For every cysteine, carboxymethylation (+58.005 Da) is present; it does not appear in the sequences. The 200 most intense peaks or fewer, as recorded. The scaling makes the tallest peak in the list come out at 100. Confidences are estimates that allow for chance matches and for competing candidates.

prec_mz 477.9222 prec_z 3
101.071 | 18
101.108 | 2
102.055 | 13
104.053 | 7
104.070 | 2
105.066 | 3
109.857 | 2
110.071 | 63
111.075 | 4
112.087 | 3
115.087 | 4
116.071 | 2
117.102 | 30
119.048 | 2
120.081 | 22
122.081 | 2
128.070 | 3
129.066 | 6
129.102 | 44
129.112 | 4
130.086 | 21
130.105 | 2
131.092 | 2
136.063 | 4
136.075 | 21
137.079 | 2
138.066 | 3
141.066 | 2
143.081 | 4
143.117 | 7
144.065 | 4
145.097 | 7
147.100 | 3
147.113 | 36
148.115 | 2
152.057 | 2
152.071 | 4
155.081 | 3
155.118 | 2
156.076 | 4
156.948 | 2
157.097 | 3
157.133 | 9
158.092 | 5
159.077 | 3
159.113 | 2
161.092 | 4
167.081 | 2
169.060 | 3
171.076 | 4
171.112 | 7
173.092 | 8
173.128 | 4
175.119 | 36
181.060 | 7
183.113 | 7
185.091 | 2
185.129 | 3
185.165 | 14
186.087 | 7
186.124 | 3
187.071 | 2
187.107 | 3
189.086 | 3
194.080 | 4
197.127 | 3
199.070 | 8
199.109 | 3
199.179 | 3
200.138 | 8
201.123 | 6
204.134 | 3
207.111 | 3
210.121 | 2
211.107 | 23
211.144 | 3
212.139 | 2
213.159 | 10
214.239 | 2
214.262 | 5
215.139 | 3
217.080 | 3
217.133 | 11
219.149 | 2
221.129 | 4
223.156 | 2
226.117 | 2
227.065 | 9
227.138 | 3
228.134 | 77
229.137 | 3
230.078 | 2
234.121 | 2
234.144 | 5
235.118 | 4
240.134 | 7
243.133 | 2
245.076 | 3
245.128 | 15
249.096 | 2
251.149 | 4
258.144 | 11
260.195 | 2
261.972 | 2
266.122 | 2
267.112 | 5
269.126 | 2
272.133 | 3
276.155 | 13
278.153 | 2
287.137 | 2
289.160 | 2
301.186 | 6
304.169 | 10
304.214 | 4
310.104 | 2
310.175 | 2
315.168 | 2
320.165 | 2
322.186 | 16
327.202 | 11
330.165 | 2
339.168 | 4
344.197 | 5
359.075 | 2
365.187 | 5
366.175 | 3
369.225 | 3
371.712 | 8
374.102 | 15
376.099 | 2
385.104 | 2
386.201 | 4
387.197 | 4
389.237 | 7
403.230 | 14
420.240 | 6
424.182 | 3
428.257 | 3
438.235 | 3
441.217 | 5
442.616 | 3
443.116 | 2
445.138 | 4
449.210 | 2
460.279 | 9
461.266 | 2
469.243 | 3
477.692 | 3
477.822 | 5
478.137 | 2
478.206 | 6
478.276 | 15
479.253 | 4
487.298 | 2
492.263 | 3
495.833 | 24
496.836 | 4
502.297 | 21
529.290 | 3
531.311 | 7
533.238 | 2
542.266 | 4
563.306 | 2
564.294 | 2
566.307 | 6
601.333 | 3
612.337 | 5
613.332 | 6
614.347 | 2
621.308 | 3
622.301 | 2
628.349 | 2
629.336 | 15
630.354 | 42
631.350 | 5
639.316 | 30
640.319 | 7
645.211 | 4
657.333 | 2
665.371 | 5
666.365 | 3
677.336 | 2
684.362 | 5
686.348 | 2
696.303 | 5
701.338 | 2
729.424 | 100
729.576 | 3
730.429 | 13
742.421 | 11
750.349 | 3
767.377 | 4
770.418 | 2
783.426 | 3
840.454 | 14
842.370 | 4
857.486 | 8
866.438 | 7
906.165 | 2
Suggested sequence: ALHPFVQPTHER (prob. 95%)
Formula: C65H98N20O17; Calculated mass: 1430.7419 Da; Cleavages seen: 9 of 11; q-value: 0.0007; Measured neutral mass: 1430.745 Da
Peak annotations: 110.071 is H immonium, 175.119 is y1, 639.316 is y5, 120.081 is F immonium, 101.071 is Q immonium, 322.186 is b3, 102.055 is E immonium, 157.133 is a2, 866.438 is y7, 640.319 is y5 M+1, 566.307 is b5, 441.217 is y3, 158.092 is y1-NH3, 665.371 is b6, 767.377 is y6, 542.266 is y4, 129.112 is R immonium, 111.075 is H immonium M+1, 750.349 is y6-NH3, 185.129 is b2, 621.308 is y5-H2O, 112.087 is R-NH3 immonium, 320.165 is y5++, 622.301 is y5-NH3, 287.137 is y2-NH3, 210.121 is b4++

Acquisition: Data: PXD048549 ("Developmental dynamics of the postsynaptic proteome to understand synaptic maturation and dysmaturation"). The study covers Callithrix jacchus and Mus musculus. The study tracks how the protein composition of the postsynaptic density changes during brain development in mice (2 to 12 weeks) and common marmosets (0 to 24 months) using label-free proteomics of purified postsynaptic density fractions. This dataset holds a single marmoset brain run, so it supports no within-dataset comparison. The proteins underwent trypsin digestion. MS instrument: Q Exactive HF-X | fragmentation: HCD.